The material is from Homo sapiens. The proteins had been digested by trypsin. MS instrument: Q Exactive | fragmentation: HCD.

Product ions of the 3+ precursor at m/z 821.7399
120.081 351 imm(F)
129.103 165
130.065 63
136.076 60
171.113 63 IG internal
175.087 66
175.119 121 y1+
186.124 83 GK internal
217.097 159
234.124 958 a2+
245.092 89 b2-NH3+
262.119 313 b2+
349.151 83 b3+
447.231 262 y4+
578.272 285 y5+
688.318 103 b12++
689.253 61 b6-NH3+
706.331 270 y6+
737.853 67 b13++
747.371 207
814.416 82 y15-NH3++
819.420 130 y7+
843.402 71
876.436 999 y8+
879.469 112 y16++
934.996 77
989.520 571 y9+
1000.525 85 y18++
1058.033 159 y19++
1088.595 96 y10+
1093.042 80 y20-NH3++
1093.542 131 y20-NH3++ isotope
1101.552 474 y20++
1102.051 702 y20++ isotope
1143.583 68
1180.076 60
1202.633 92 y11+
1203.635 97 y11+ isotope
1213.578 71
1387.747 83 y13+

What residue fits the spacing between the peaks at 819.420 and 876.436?
Observed 57.016, residue mass 57.021, matched to glycine (G).

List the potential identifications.
NFSDNQLQEGKNVIGLQMGTNR, 99%